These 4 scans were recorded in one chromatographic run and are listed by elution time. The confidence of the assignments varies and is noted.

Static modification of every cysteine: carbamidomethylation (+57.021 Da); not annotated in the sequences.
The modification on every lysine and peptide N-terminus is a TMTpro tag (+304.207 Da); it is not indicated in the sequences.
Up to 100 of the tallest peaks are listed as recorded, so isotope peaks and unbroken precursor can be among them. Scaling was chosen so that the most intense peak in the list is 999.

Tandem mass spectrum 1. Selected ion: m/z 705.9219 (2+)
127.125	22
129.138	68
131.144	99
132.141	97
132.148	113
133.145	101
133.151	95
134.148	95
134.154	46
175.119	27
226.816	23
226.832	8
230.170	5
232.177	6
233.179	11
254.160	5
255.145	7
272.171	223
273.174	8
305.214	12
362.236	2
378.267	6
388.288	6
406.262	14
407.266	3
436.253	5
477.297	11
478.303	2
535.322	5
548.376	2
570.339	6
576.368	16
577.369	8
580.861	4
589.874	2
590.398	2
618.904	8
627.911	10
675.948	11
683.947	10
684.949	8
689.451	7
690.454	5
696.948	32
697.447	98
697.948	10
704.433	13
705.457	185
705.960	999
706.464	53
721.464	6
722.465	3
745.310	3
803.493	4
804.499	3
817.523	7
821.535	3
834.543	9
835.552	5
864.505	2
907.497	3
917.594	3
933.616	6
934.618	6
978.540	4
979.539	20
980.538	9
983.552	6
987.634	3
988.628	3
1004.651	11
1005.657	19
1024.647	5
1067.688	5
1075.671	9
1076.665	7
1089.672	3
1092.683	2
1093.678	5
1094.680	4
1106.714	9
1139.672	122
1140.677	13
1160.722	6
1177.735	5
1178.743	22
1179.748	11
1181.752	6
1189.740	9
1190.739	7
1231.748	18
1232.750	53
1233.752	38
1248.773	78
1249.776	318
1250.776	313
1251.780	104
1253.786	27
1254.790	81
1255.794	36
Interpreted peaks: 175.119 y1, 272.171 y2, 436.253 b1, 535.322 b2, 1024.647 b4, 1139.672 b5, 570.339 b5 2+, 254.160 y2-H2O, 255.145 y2-NH3, 305.214 intact tag, 127.125 tag reporter, 129.138 tag reporter, 131.144 tag reporter, 132.141 tag reporter, 132.148 tag reporter, 133.145 tag reporter, 133.151 tag reporter, 134.148 tag reporter, 134.154 tag reporter, 273.174 y2 13C, 1140.677 b5 13C
Plausible peptides:
1. MVGKDPR | 60%
Apparently also in the isolation window: TAVINKR (2+), giving 477.297 b2, 576.368 b3, 689.451 b4, 721.464 y3, 803.493 b5, 834.543 y4, 933.616 y5, 1004.651 y6

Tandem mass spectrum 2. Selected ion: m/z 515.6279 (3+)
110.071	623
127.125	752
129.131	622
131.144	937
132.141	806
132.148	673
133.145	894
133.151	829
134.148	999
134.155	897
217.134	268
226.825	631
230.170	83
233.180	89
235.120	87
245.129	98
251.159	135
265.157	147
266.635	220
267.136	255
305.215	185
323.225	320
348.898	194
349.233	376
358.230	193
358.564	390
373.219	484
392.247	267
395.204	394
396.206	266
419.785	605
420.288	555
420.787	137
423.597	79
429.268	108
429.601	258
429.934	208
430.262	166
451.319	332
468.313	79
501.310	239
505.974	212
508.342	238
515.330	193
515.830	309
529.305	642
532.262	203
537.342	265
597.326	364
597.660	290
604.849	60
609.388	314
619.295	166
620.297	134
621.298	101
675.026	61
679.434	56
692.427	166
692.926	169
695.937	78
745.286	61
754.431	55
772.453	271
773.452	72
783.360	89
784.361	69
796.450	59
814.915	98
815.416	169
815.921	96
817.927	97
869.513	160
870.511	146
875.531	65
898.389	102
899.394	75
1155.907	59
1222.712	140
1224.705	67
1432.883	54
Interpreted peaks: 451.319 y1, 508.342 y2, 609.388 y3, 772.453 y4, 392.247 b1, 529.305 b2, 265.157 b2 2+, 501.310 a2, 110.071 Imm-H, 305.215 intact tag, 127.125 tag reporter, 129.131 tag reporter, 131.144 tag reporter, 132.141 tag reporter, 132.148 tag reporter, 133.145 tag reporter, 133.151 tag reporter, 134.148 tag reporter, 134.155 tag reporter, 773.452 y4 13C
Plausible peptides:
1. SHPFYTGK | 90%
Chemical formula: C60[13C]14H111N13[15N]4O18 | Cleavages seen: 6 of 7

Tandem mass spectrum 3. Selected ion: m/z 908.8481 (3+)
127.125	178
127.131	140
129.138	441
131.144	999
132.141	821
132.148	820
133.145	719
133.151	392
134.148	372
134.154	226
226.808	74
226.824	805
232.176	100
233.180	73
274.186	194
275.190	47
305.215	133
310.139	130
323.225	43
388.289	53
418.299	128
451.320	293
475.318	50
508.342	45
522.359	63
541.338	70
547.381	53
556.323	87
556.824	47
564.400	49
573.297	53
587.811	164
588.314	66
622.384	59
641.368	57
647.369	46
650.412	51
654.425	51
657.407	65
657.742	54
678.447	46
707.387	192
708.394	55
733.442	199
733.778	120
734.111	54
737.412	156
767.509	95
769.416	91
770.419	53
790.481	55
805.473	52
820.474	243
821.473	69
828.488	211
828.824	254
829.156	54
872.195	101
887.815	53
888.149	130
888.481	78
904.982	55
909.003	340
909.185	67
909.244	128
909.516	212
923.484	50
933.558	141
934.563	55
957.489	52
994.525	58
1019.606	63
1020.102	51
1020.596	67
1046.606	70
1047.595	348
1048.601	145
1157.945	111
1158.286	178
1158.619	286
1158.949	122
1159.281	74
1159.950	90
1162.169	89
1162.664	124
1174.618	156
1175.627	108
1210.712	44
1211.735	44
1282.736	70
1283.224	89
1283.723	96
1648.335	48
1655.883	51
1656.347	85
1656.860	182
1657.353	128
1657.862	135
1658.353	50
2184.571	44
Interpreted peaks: 451.320 y1, 564.400 y2, 678.447 y3, 541.338 b2, 654.425 b3, 767.509 b4, 556.323 b8 2+, 1210.712 b9, 547.381 y2-NH3, 305.215 intact tag, 127.125 tag reporter, 127.131 tag reporter, 129.138 tag reporter, 131.144 tag reporter, 132.141 tag reporter, 132.148 tag reporter, 133.145 tag reporter, 133.151 tag reporter, 134.148 tag reporter, 134.154 tag reporter, 556.824 b8 2+ 13C
Plausible peptides:
1. HVLIATDGVFSM[Oxidation]DGVIANLK | 90%
Chemical formula: C110[13C]14H204N26[15N]4O35S | Cleavages seen: 8 of 19

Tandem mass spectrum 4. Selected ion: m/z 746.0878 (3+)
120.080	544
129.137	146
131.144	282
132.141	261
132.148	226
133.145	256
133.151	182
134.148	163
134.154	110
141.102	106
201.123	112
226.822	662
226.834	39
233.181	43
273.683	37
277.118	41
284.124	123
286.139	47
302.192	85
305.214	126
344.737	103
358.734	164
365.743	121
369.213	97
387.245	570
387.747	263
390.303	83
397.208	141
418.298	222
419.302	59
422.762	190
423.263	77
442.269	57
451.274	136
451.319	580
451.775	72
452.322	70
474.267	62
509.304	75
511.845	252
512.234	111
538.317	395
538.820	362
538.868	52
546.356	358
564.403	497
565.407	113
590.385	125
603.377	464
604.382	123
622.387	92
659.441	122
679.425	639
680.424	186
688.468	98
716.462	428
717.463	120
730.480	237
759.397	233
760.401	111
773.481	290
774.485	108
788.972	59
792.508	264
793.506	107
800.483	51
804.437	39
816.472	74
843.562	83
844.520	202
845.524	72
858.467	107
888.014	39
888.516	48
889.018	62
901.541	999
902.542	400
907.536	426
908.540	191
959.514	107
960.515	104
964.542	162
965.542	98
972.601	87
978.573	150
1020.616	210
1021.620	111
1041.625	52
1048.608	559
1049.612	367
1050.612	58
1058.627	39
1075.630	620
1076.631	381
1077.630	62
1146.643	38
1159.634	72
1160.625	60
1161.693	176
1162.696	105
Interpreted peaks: 474.267 y4, 759.397 y7, 858.467 y8, 959.514 y9, 1159.634 y11, 509.304 b2, 622.387 b3, 964.542 b7, 1146.643 b9-H2O, 120.080 Imm-F, 305.214 intact tag, 129.137 tag reporter, 131.144 tag reporter, 132.141 tag reporter, 132.148 tag reporter, 133.145 tag reporter, 133.151 tag reporter, 134.148 tag reporter, 134.154 tag reporter, 760.401 y7 13C, 960.515 y9 13C, 965.542 b7 13C
Plausible peptides:
1. GFIGIDGISLTVGEVTPTR | 90%
Chemical formula: C94[13C]7H167N23[15N]2O31 | Cleavages seen: 8 of 18

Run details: Protein cleavage by trypsin. Data acquired on Orbitrap Fusion Lumos.